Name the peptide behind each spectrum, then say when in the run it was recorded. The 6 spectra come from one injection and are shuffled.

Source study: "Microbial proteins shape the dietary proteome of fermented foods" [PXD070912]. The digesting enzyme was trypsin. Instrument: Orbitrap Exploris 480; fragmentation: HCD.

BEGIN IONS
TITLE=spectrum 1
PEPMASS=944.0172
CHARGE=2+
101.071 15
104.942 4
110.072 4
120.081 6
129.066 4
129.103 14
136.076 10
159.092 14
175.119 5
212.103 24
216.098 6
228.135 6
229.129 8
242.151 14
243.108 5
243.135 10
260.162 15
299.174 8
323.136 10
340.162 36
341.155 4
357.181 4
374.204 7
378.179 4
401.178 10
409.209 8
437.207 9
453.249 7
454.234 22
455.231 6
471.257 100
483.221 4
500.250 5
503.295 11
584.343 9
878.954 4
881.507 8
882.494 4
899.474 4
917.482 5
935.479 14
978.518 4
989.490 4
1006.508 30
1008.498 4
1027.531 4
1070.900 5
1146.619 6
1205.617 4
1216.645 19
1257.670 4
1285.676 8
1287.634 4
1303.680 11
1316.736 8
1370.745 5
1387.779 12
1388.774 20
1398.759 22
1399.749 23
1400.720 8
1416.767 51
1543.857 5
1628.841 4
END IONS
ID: NTQGVAGLGHAPISLPNQL (0.99)
Ion assignments:
mz,ion
471.257,y4
1416.767,b15
340.162,internal-PNQ
1006.508,b11
212.103,internal-PN
1399.749,b15-NH3
454.234,y4-NH3
1398.759,b15-H2O
1388.774,a15
1216.645,b13
260.162,y2
101.071,immonium Q
242.151,y2-H2O
935.479,b10
1387.779,y14
1303.680,b14
243.135,y2-NH3
401.178,b4
584.343,y5
299.174,internal-AGLG
1285.676,b14-H2O
1316.736,y13
881.507,y8
374.204,y3
453.249,y4-H2O
1146.619,y11
228.135,internal-GVA
216.098,b2
1543.857,y16
243.108,internal-NQ
500.250,b5
1370.745,y14-NH3
978.518,a11
357.181,y3-NH3
989.490,b11-NH3
129.066,internal-AG
483.221,b5-NH3
110.072,immonium H
Elution time: 85.5 minutes

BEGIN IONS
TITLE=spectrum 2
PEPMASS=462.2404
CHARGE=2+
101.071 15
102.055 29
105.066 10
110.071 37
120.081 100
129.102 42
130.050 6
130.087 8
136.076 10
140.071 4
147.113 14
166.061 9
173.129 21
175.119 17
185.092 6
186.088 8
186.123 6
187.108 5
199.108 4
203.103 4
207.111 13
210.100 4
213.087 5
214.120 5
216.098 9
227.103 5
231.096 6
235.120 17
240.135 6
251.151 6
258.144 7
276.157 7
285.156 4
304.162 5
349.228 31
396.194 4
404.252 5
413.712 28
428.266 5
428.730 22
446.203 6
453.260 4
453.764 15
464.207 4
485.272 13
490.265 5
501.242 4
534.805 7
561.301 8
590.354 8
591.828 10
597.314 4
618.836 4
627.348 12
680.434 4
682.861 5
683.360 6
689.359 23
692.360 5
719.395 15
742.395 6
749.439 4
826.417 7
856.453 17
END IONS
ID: PHQKEER (0.95)
Ion assignments:
mz,ion
110.071,immonium H
102.055,immonium E
413.712,y6++
689.359,y5
175.119,y1
235.120,b2
101.071,immonium Q
561.301,y4
826.417,y6
304.162,y2
Elution time: 43.6 minutes

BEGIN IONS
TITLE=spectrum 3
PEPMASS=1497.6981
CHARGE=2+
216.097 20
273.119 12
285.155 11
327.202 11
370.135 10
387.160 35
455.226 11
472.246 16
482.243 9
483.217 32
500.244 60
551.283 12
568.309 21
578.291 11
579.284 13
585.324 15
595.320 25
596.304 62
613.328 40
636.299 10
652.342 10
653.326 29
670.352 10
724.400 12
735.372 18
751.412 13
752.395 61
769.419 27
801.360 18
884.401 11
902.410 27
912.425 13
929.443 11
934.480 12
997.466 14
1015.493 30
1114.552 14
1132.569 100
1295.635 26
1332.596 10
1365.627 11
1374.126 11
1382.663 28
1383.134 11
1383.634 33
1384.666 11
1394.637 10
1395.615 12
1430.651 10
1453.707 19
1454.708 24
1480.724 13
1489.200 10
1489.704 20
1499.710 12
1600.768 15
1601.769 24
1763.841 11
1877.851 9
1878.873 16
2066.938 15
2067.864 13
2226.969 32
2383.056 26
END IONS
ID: NTGNLLGVC(+57.02)GMNYFASYPTKEESETLV (0.99)
Ion assignments:
mz,ion
1132.569,y10
596.304,b6-NH3
752.395,b8-NH3
500.244,b5
613.328,b6
387.160,b4
483.217,b5-NH3
653.326,b7-NH3
1382.663,y12
769.419,b8
1295.635,y11
595.320,b6-H2O
1601.769,y14 iso1
1454.708,y13 iso1
216.097,b2
1453.707,y13
1600.768,y14
1114.552,y10-H2O
912.425,b9-NH3
751.412,b8-H2O
273.119,b3
327.202,internal-PTK
1365.627,y12-NH3
929.443,b9
285.155,internal-GNL
1763.841,y15
370.135,b4-NH3
670.352,b7
1430.651,b26-NH3++
652.342,b7-H2O
Elution time: 103.6 minutes

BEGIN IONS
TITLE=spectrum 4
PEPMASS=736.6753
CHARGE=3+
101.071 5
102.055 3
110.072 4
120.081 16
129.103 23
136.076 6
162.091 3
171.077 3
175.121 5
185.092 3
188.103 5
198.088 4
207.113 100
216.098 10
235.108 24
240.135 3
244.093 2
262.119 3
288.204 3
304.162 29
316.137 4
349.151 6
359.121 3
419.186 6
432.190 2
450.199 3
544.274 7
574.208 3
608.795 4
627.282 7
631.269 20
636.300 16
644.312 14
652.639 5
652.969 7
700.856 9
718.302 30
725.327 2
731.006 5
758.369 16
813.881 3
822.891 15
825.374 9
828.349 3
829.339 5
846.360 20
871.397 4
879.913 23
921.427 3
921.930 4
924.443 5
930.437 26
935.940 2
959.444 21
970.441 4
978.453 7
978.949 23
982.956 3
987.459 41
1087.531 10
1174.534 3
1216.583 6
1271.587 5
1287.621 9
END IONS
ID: SFNTNEDIAEKLQSPDDER (0.99)
Ion assignments:
mz,ion
207.113,a2
987.459,y17++
718.302,y6
304.162,y2
930.437,y16++
235.108,b2
879.913,y15++
978.949,y17-NH3++
959.444,y8
631.269,y5
846.360,y7
758.369,y13++
120.081,immonium F
822.891,y14++
644.312,y11++
1087.531,y9
216.098,internal-NT
700.856,y12++
1287.621,y11
544.274,y9++
978.453,y17-H2O++
349.151,b3
1216.583,y10
419.186,y3
175.121,y1
829.339,y7-NH3
188.103,internal-NT-CO
101.071,immonium Q
731.006,precursor-NH3+++
871.397,y15-NH3++
921.930,y16-NH3++
608.795,y10++
316.137,y5++
198.088,internal-NT-H2O
450.199,b4
359.121,internal-NED
921.427,y16-H2O++
262.119,internal-FN
813.881,y14-H2O++
102.055,immonium E
185.092,internal-SP
828.349,y7-H2O
244.093,internal-NE
432.190,b4-H2O
Elution time: 59.5 minutes

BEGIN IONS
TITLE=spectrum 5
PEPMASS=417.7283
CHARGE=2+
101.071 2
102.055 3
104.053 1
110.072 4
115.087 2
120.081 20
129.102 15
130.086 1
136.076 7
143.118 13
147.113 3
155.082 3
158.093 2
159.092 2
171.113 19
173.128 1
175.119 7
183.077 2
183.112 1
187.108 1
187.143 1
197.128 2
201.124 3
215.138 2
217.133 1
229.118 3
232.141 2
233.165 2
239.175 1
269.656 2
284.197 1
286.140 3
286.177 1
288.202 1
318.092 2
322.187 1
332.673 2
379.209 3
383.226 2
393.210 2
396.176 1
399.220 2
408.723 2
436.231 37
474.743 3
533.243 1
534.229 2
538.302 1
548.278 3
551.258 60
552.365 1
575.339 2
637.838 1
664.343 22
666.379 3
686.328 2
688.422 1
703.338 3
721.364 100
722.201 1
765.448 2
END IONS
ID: IGLDNFR (0.99)
Ion assignments:
mz,ion
721.364,y6
551.258,y4
436.231,y3
664.343,y5
120.081,immonium F
171.113,b2
143.118,a2
175.119,y1
286.140,internal-GLD
229.118,internal-LD
201.124,internal-LD-CO
534.229,y4-NH3
332.673,y5++
399.220,b4
158.093,y1-NH3
408.723,precursor-H2O++
284.197,b3
533.243,y4-H2O
322.187,y2
Elution time: 62.4 minutes

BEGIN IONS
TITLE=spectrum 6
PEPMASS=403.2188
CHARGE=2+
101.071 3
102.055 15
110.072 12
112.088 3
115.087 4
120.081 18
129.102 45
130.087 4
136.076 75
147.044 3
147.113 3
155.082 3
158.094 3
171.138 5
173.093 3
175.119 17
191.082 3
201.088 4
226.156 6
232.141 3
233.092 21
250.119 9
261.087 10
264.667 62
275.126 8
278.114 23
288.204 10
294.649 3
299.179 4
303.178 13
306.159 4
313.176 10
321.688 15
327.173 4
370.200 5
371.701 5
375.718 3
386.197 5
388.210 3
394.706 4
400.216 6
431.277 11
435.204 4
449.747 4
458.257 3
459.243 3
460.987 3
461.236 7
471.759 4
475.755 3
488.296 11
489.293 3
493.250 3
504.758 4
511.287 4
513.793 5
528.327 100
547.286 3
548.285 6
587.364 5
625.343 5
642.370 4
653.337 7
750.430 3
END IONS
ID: YNPKAGR (0.99)
Ion assignments:
mz,ion
528.327,y5
136.076,immonium Y
264.667,y5++
278.114,b2
175.119,y1
321.688,y6++
303.178,y3
431.277,y4
261.087,b2-NH3
313.176,y6-NH3++
250.119,a2
226.156,internal-PK
625.343,y6-NH3
642.370,y6
394.706,precursor-NH3++
112.088,immonium R-NH3
158.094,y1-NH3
232.141,y2
Elution time: 39.1 minutes